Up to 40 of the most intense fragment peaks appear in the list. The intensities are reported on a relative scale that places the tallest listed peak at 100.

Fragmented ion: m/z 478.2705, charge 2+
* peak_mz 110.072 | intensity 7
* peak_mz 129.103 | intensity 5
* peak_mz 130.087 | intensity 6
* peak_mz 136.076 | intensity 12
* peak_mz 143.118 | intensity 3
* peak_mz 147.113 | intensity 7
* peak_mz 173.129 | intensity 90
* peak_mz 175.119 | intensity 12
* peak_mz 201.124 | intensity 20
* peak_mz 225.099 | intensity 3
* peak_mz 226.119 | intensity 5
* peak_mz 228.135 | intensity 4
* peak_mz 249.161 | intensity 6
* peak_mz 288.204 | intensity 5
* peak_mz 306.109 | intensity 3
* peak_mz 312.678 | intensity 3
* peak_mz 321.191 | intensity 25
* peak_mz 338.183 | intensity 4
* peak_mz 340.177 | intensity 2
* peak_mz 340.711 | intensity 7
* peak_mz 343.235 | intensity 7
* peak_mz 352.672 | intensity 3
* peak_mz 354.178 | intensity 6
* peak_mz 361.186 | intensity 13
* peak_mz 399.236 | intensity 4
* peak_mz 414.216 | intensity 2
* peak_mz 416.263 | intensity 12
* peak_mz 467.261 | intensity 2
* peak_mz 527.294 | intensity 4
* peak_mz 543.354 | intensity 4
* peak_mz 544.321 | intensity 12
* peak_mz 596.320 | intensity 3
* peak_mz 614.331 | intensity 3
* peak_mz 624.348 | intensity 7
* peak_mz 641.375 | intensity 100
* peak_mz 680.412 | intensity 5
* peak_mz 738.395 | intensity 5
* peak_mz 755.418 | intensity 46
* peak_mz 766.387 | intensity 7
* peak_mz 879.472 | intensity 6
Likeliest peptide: SLNPQQLR (0.99)
Mods: none
Molecular formula: C40H70N14O13
Calculated mass: 954.5247 Da
Intensity explained: 75%
Bonds covered: 6 of 7
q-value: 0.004
Termini: one end was not made by the enzyme
Stretches of unproven order: S1-L2
Fragment assignments:
* peak_mz 110.072 | intensity 7 | id ?
* peak_mz 129.103 | intensity 5 | id ?
* peak_mz 130.087 | intensity 6 | id ?
* peak_mz 136.076 | intensity 12 | id ?
* peak_mz 143.118 | intensity 3 | id ?
* peak_mz 147.113 | intensity 7 | id ?
* peak_mz 173.129 | intensity 90 | id a2
* peak_mz 175.119 | intensity 12 | id y1
* peak_mz 201.124 | intensity 20 | id b2
* peak_mz 225.099 | intensity 3 | id ?
* peak_mz 226.119 | intensity 5 | id int PQ
* peak_mz 228.135 | intensity 4 | id int LN
* peak_mz 249.161 | intensity 6 | id ?
* peak_mz 288.204 | intensity 5 | id y2
* peak_mz 306.109 | intensity 3 | id ?
* peak_mz 312.678 | intensity 3 | id y5-NH3^2
* peak_mz 321.191 | intensity 25 | id y5^2
* peak_mz 338.183 | intensity 4 | id ?
* peak_mz 340.177 | intensity 2 | id ?
* peak_mz 340.711 | intensity 7 | id ?
* peak_mz 343.235 | intensity 7 | id ?
* peak_mz 352.672 | intensity 3 | id ?
* peak_mz 354.178 | intensity 6 | id int PQQ
* peak_mz 361.186 | intensity 13 | id ?
* peak_mz 399.236 | intensity 4 | id y3-NH3
* peak_mz 414.216 | intensity 2 | id ?
* peak_mz 416.263 | intensity 12 | id y3
* peak_mz 467.261 | intensity 2 | id int PQQL
* peak_mz 527.294 | intensity 4 | id y4-NH3
* peak_mz 543.354 | intensity 4 | id ?
* peak_mz 544.321 | intensity 12 | id y4
* peak_mz 596.320 | intensity 3 | id ?
* peak_mz 614.331 | intensity 3 | id ?
* peak_mz 624.348 | intensity 7 | id y5-NH3
* peak_mz 641.375 | intensity 100 | id y5
* peak_mz 680.412 | intensity 5 | id ?
* peak_mz 738.395 | intensity 5 | id y6-NH3
* peak_mz 755.418 | intensity 46 | id y6
* peak_mz 766.387 | intensity 7 | id ?
* peak_mz 879.472 | intensity 6 | id ?

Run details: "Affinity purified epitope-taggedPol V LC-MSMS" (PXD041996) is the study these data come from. Derived from Arabidopsis thaliana. Experimental condition: strain: T87 cell line; material: cultured cells; genotype: stably expressing 3xFLAG-10xHis-NRPE1 and GFP; extract: anti-FLAG affinity purified Pol V complex; medium: JPL3 medium. Proteolysis was carried out with trypsin. For these measurements the instrument was Q Exactive and fragmentation was done by HCD.